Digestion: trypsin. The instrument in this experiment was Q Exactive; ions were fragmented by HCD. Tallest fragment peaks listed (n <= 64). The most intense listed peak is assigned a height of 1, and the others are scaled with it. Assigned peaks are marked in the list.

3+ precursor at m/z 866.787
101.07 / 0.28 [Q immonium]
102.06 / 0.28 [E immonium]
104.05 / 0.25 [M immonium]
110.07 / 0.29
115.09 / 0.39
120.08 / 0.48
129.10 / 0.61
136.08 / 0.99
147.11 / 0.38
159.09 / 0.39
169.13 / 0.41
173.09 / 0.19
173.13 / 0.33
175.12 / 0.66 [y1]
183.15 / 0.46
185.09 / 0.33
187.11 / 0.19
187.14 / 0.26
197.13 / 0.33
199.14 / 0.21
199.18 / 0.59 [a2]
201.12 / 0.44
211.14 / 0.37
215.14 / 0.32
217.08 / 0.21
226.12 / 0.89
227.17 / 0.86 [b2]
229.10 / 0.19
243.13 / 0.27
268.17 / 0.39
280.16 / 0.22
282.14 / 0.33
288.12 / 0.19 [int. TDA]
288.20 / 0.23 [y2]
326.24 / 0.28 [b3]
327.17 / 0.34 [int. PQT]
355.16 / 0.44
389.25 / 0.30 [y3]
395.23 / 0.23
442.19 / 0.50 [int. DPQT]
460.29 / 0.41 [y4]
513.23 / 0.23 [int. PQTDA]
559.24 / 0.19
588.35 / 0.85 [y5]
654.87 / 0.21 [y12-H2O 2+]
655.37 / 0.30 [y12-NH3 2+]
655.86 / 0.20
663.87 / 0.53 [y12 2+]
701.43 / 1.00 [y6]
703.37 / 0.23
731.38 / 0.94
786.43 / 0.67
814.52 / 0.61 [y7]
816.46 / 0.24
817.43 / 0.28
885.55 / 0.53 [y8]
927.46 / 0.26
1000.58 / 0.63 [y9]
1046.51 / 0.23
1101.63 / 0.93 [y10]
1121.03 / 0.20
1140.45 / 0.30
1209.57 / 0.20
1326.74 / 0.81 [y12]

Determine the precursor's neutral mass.
In daltons, 2597.339, from (m/z − 1.00728) × 3.

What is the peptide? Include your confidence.
1) ILVMDEATANVDPQTDALIQATIR	99%

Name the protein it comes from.
Uncharacterized protein, isoform B (CG17338, Q9VJ21), residues 1215 to 1238 (other genes whose proteins hold it: 2).

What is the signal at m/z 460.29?
The peak at m/z 460.29 comes from y4, that is, the last 4 residues (ATIR), charge 1+.

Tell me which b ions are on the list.
b2 and b3.